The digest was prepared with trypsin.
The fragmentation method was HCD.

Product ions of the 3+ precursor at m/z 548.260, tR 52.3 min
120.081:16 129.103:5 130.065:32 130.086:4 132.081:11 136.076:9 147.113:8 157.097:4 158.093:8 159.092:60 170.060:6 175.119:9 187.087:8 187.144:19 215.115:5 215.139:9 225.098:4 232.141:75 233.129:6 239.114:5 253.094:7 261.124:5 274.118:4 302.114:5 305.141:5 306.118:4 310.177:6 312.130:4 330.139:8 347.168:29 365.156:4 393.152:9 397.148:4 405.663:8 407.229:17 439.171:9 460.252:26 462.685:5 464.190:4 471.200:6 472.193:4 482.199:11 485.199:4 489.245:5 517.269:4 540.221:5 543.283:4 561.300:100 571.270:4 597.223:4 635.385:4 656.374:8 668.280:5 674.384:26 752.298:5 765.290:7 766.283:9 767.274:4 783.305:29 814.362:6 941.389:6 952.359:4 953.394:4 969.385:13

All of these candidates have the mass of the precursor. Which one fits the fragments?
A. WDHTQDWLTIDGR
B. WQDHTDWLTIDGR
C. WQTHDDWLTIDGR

A, that is, WDHTQDWLTIDGR.

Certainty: 0.99
Assignments:
  158.093 y1-NH3
  159.092 immonium W
  175.119 y1
  187.144 internal LT-CO
  215.115 y2-NH3
  215.139 internal LT
  225.098 internal DH-CO
  232.141 y2
  239.114 internal HT
  253.094 internal DH
  274.118 a2
  302.114 b2
  330.139 y3-NH3
  347.168 y3
  439.171 b3
  460.252 y4
  482.199 internal DHTQ
  485.199 b7++
  540.221 b4
  561.300 y5
  656.374 y6-H2O
  668.280 b5
  674.384 y6
  765.290 b6-H2O
  766.283 b6-NH3
  783.305 b6
  941.389 a7
  952.359 b7-NH3
  969.385 b7